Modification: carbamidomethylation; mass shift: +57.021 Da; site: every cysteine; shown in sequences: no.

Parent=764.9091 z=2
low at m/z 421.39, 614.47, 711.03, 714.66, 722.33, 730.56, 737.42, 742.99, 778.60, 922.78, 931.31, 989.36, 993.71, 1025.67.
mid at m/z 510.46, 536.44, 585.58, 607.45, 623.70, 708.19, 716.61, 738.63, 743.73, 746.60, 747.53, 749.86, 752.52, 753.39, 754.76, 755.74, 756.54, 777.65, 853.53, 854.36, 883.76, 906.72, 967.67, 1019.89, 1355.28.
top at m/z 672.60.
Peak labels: 672.60: y13++; 752.52: b9; 906.72: y8; 607.45: y5; 777.65: y7; 1019.89: y9; 623.70: b8; 536.44: y4; 708.19: y14++; 510.46: b7; 421.39: y3; 993.71: b12; 778.60: y7 isotope; 922.78: b11
Proposed peptide: GGAPGGLIEGIADFVR, confident
Calculated mass: 1527.8045 Da; Precursor error: -0.6 ppm; Bonds covered: 8 of 15; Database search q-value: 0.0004; From protein: Uncharacterized protein (SELMODRAFT_232195, D8RS63); Location: 131-146; Neutral mass: 1527.804 Da; Order not fixed by the main ion series: P4-L7, G10-I11, F14-R16

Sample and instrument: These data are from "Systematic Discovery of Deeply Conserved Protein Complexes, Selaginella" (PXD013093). Species of origin: Selaginella moellendorffii. Sample conditions: run type: fraction series; material: green tissue; extract: native protein extract, size exclusion chromatography; fraction: SEC fraction 33. Enzyme: trypsin. The mass spectrometer was Orbitrap Fusion Lumos. The fragment scans are low resolution (about ±0.5 m/z).